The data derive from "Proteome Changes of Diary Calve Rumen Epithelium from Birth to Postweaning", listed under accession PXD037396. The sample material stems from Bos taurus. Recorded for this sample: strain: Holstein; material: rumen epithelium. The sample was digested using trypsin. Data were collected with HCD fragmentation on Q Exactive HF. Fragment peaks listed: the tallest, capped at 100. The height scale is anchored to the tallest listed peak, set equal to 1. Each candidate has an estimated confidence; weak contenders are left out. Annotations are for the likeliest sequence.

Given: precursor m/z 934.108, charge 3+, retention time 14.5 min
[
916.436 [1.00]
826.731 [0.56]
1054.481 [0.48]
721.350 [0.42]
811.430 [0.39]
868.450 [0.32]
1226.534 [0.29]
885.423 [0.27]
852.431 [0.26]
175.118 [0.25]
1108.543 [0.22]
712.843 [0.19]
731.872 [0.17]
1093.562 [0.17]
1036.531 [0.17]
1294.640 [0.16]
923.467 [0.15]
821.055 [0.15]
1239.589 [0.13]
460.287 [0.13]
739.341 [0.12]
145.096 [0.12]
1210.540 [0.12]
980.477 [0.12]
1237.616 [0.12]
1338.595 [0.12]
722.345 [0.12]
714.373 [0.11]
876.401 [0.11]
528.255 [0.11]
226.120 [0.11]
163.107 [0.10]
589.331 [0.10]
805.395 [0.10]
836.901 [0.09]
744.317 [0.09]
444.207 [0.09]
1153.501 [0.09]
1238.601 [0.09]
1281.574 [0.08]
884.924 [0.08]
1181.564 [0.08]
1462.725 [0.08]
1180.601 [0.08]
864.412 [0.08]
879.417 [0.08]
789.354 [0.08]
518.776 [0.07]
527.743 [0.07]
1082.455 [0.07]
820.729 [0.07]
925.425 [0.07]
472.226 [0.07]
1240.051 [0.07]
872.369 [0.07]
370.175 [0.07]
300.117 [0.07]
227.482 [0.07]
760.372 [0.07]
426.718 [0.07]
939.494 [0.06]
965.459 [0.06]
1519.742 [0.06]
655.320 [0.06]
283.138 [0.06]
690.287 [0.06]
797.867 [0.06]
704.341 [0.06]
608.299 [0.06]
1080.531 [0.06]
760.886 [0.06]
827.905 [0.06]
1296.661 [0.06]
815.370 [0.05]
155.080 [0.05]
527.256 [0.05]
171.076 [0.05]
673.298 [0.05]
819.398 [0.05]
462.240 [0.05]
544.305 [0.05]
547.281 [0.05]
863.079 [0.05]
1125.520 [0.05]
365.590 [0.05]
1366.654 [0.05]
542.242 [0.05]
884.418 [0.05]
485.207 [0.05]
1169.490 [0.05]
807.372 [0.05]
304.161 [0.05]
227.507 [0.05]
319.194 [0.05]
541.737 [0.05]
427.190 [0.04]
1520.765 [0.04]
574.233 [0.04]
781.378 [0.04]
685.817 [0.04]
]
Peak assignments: no assignments
Match: no confident match
Observed mass: 2799.302 Da